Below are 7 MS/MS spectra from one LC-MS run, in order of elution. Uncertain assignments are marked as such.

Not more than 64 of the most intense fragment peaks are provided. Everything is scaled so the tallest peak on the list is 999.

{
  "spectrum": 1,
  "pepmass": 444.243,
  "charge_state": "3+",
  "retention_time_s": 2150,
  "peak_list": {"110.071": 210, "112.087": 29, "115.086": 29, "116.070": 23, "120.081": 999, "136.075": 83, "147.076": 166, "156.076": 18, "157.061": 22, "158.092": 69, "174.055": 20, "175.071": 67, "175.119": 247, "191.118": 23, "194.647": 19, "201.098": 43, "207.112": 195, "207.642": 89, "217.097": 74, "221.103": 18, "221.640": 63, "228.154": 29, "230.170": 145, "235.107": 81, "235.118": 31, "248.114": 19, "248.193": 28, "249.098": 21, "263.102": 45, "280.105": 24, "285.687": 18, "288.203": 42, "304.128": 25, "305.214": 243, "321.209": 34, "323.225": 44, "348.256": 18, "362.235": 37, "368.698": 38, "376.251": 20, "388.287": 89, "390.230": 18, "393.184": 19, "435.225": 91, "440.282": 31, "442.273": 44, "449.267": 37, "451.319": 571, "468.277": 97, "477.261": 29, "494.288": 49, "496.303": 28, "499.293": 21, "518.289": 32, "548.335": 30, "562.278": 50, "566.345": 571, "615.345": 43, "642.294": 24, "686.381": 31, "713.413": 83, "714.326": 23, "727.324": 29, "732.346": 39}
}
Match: no peptide assigned

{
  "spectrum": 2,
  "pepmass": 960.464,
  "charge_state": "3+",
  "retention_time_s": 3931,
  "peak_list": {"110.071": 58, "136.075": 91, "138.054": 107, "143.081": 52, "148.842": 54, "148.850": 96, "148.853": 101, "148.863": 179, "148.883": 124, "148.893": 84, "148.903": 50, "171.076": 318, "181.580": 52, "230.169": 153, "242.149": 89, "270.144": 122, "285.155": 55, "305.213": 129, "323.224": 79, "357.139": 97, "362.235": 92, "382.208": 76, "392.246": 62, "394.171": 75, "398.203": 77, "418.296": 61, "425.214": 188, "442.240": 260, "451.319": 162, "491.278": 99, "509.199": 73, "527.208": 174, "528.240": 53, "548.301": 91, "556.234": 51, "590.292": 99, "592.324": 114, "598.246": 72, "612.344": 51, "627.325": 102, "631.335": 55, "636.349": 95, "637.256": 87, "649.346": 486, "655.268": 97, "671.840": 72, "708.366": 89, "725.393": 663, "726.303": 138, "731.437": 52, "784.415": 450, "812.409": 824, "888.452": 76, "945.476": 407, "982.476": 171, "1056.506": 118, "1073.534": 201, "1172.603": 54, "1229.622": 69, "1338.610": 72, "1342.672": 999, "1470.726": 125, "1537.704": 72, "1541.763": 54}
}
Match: (+304.21)-GETGYP(+15.99)GPSGDAGAP(+15.99)GVQGYP(+15.99)GLP(+15.99)GPR (likely, 70%)
Peak identities:
  136.075 imm(Y)
  143.081 internal P(+15.99)G-CO
  171.076 internal P(+15.99)G
  270.144 internal P(+15.99)GV
  285.155 internal GVQ
  305.213 tag ion
  357.139 internal PSGD
  362.235 b1
  398.203 internal P(+15.99)GVQ
  425.214 y4-NH3
  442.240 y4
  491.278 b2
  527.208 internal P(+15.99)GPSGD
  592.324 b3
  612.344 y6
  631.335 b4-H2O
  649.346 b4
  671.840 y13^2
  708.366 y7-NH3
  725.393 y7
  784.415 a5
  812.409 b5
  888.452 y8
  945.476 y9
  982.476 b7
  1056.506 y10-NH3
  1073.534 y10
  1172.603 y11
  1229.622 y12
  1338.610 b11
  1342.672 y13
  1470.726 y15
  1537.704 b14
  1541.763 y16

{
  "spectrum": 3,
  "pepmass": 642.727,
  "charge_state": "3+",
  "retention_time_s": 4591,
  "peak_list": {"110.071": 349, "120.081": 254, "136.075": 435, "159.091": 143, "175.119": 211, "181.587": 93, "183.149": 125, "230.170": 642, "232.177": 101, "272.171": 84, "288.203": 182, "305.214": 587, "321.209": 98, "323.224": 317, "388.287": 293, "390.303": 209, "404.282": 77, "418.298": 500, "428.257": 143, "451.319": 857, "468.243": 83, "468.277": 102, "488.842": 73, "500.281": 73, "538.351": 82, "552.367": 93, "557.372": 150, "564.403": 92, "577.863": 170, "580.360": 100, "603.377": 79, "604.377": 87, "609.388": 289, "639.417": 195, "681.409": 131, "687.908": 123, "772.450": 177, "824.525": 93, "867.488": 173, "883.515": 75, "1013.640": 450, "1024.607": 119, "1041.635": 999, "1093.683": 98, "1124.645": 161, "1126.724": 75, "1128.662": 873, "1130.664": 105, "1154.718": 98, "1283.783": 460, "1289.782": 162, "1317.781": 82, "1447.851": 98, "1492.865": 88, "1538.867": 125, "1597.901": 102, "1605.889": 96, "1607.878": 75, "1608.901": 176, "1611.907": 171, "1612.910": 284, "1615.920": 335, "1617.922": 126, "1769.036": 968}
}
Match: unassigned

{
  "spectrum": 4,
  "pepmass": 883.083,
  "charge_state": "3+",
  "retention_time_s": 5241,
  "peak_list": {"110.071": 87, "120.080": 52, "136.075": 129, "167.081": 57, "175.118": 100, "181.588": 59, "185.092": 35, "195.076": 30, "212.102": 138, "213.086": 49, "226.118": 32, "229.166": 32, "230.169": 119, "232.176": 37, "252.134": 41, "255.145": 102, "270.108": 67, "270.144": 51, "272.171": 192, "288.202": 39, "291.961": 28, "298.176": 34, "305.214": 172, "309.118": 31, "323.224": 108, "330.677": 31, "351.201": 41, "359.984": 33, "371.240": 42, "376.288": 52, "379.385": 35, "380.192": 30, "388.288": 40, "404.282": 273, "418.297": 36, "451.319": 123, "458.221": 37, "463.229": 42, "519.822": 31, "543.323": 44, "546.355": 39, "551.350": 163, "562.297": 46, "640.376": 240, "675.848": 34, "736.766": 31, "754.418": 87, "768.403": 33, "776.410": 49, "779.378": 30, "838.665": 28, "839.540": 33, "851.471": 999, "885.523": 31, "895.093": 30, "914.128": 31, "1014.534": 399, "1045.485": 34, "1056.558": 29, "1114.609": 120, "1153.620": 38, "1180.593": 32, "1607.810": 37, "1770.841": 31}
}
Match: (+304.21)-FC(+57.02)NMETGETC(+57.02)VYPNPATVPR (probable, 90%)
Peak identities:
  120.080 imm(F)
  136.075 imm(Y)
  175.118 y1
  212.102 internal PN
  252.134 internal PAT-H2O
  255.145 y2-NH3
  270.144 internal PAT
  272.171 y2
  298.176 internal TVP
  305.214 tag ion
  371.240 y3
  380.192 internal PNPA
  543.323 y5
  640.376 y6
  754.418 y7
  851.471 y8
  1014.534 y9

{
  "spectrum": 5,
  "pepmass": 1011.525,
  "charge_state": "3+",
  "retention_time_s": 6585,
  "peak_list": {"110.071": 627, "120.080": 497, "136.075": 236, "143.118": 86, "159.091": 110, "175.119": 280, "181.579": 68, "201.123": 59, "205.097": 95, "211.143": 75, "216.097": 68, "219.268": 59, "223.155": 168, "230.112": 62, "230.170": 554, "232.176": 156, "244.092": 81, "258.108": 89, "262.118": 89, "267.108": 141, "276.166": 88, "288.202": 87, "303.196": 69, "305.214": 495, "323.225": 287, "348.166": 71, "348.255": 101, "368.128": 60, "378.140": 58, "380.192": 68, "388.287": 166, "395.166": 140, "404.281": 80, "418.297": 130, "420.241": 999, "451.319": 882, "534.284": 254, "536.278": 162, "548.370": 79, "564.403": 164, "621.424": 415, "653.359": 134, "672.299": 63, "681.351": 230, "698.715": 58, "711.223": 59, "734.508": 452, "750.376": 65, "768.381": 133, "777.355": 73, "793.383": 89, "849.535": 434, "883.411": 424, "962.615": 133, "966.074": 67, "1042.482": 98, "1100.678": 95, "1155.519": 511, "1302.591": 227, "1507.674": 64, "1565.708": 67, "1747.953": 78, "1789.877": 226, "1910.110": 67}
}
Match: (+304.21)-N(+0.98)NFSDTGNFGFGIQEHIDLGIK(+304.21) (confident, 98%)
Peak identities:
  110.071 imm(H)
  120.080 imm(F)
  205.097 internal FG
  230.112 internal QE-CO
  258.108 internal QE
  262.118 internal NF
  267.108 internal EH
  305.214 tag ion
  380.192 internal EHI
  395.166 internal QEH
  420.241 b1
  451.319 y1
  534.284 b2
  564.403 y2
  621.424 y3
  653.359 a3
  681.351 b3
  734.508 y4
  750.376 b4-H2O
  768.381 b4
  849.535 y5
  883.411 b5
  962.615 y6
  1155.519 b8
  1302.591 b9

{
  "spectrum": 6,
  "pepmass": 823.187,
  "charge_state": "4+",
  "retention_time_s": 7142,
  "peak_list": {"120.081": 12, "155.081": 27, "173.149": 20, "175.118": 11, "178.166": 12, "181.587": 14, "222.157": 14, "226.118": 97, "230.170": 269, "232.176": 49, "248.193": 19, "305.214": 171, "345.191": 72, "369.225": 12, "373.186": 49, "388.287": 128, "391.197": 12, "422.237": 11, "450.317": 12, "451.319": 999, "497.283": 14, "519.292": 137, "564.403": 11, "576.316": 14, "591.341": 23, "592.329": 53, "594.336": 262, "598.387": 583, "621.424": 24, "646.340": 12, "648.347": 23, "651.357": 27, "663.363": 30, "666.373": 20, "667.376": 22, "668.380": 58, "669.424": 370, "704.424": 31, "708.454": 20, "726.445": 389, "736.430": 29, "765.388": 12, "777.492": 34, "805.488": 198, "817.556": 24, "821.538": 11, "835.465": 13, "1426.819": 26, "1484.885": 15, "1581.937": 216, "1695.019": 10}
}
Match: (+304.21)-GTQLMNGTSM(+15.99)SSPNAC(+57.02)GGIALVLSGLK(+304.21) selected as M+1 (likely, 65%) or (+304.21)-GTQLMNGTSMSSP(+15.99)NAC(+57.02)GGIALVLSGLK(+304.21) selected as M+1 (unlikely, 10%) or (+304.21)-GTQLM(+15.99)NGTSMSSPNAC(+57.02)GGIALVLSGLK(+304.21) selected as M+1 (unlikely, 10%)
Peak identities (best match):
  305.214 tag ion
  373.186 internal QLM
  451.319 y1
  564.403 y2
  591.341 b3
  621.424 y3
  704.424 b4
  708.454 y4
  821.538 y5
  835.465 b5

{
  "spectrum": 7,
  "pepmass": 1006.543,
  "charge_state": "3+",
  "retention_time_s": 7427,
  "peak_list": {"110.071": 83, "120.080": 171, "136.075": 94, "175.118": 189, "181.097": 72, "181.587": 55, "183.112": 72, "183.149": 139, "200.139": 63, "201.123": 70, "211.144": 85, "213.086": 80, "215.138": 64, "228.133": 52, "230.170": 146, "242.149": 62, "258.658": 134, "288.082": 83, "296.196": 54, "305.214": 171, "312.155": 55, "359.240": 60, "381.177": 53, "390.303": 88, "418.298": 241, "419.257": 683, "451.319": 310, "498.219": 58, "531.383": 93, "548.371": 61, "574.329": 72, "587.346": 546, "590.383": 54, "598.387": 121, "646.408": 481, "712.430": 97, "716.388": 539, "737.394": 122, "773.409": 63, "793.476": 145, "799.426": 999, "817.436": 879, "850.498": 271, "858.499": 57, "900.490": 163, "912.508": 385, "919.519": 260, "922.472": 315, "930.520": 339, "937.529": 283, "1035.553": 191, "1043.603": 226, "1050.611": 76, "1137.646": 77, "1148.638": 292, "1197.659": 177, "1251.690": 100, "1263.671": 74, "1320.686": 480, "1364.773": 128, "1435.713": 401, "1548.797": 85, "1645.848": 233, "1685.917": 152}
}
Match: (+304.21)-NPAETLLLSEPLN(+0.98)GDLLGQYSQLAR (probable, 90%)
Peak identities:
  136.075 imm(Y)
  175.118 y1
  183.112 internal LS-H2O
  183.149 internal PL-CO
  201.123 internal LS
  211.144 internal PL
  215.138 internal TL
  242.149 internal QL
  288.082 internal N(+0.98)GD
  305.214 tag ion
  359.240 y3
  419.257 b1
  498.219 internal PLN(+0.98)GD
  574.329 y5
  587.346 b3
  716.388 b4
  737.394 y6
  799.426 b5-H2O
  817.436 b5
  912.508 b6-H2O
  922.472 y8
  930.520 b6
  1035.553 y9
  1043.603 b7
  1148.638 y10
  1263.671 y11
  1320.686 y12
  1435.713 y13
  1548.797 y14
  1645.848 y15

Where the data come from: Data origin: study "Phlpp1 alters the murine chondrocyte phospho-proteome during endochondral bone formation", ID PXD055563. Species sampled: Mus musculus. Sample conditions: material: chondrocytes; extract: total protein (unenriched); fraction: 03. Digested with trypsin. Measured on Orbitrap Fusion Lumos.